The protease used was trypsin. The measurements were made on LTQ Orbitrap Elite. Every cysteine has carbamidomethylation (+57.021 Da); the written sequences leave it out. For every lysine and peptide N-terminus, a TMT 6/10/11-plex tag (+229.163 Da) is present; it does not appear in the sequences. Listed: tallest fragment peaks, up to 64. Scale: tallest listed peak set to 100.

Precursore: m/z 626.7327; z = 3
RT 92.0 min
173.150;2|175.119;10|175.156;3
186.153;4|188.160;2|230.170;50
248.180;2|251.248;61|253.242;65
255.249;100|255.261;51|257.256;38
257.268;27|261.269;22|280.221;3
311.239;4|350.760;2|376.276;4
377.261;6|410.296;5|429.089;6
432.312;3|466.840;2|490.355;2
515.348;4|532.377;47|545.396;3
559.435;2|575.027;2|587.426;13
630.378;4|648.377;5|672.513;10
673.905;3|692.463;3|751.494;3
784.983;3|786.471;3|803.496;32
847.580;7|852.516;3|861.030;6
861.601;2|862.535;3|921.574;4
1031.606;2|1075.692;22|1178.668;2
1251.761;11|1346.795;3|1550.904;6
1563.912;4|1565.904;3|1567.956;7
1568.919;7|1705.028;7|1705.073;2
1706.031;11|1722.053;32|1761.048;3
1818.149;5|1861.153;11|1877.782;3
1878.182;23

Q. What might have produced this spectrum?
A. KIFLDGVDKR [secure]

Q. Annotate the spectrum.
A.
| m/z | ion |
|---|---|
| 175.119 | y1 |
| 532.377 | y2 |
| 803.496 | y5 |
| 1031.606 | y7 |
| 1178.668 | y8 |
| 587.426 | b1 |
| 350.760 | b2++ |
| 847.580 | b3 |
| 1075.692 | b5 |
| 1346.795 | b8 |
| 673.905 | b8++ |
| 515.348 | y2-NH3 |
| 630.378 | y3-NH3 |
| 786.471 | y5-NH3 |
| 559.435 | a1 |
| 672.513 | a2 |
| 1878.182 | p |
| 230.170 | whole tag |

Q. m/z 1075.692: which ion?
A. m/z 1075.692 = b5; the first 5 residues (KIFLD), charge 1+.

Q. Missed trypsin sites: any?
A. Cleavage did not occur after K1 and K9; the total is 2.

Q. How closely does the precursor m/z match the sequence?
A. m/z calculated: 626.7308. Resulting error: +3.0 ppm.